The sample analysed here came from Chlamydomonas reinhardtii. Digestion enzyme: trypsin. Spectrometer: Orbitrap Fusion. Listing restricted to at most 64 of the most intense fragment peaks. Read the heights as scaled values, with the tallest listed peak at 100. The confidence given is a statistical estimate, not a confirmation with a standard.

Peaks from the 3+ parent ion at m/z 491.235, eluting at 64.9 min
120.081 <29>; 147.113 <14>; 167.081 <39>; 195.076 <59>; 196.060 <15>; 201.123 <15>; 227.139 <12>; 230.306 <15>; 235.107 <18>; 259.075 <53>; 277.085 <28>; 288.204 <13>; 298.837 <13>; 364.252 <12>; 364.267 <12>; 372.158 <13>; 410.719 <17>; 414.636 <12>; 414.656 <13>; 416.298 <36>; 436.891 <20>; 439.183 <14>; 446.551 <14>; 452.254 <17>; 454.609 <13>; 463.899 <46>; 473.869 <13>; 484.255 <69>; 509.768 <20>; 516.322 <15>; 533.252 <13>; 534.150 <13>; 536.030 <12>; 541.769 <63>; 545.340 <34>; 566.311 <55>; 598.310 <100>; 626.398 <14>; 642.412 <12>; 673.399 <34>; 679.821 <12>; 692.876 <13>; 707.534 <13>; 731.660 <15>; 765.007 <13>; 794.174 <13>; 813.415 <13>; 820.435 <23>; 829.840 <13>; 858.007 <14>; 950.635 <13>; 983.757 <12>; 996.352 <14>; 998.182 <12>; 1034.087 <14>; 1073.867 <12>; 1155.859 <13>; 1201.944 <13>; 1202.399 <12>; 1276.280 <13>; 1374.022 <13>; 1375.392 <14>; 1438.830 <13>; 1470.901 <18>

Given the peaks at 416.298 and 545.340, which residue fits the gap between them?
Subtraction gives 129.042, which matches the residue mass of glutamate (E) (129.043).

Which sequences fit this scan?
EM[Oxidation]LDFM[Oxidation]QELRK
How sure: near certain

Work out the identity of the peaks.
120.081 = Imm-F | 147.113 = y1 | 259.075 = b2-H2O | 277.085 = b2 | 372.158 = b3-H2O | 410.719 = y6^2+ | 416.298 = y3 | 452.254 = y7-CH4SO^2+ | 484.255 = y7^2+ | 509.768 = y8-CH4SO^2+ | 533.252 = y8-NH3^2+ | 541.769 = y8^2+ | 545.340 = y4 | 566.311 = y9-CH4SO^2+ | 598.310 = y9^2+ | 673.399 = y5 | 820.435 = y6